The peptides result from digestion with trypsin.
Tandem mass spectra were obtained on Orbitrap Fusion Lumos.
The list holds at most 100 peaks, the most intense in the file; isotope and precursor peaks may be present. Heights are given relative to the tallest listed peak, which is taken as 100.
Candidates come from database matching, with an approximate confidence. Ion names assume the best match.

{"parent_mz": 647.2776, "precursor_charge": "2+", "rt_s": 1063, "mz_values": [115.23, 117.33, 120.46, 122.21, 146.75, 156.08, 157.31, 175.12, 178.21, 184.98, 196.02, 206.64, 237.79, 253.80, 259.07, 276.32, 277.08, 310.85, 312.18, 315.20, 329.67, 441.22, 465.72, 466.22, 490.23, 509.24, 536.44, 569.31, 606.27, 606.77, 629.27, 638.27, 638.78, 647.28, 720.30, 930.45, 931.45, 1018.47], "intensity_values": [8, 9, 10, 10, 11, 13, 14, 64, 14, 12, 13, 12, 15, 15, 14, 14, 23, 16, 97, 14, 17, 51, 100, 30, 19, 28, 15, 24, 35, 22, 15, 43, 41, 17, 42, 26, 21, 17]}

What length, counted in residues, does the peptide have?
The peptide has 10 residues.

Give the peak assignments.
175.12 (y1+ +R), 312.18 (y2+ +H), 441.22 (y3+ +E), 569.31 (y4+ +K), 720.30 (y5+ +C[+47.9847]), 930.45 (y7+ +PL), 465.72 (y7++), 509.24 (y8++ +S), 277.08 (b2+ +EM[+15.9949]), 259.07 (b2-H2O+), 638.27 (p-H2O++), 647.28 (p++), 490.23 (internal-PLC[+47.9847]K), 466.22 (y7++ isotope), 638.78 (p-H2O++ isotope), 931.45 (y7+ isotope)

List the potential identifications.
1. EM[+15.9949]SPLC[+47.9847]KEHR [highly likely, 90%]

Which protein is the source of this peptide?
Lysine--tRNA ligase (lysS, A5FIL3), residues 388 to 397.

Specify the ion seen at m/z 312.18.
You are looking at y2+ at m/z 312.18, which corresponds to the last 2 residues (HR), charge 1+.

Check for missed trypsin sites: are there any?
1 found, after K7.

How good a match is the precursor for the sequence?
The calculated value is m/z 647.2817, and the resulting error is -6.4 ppm.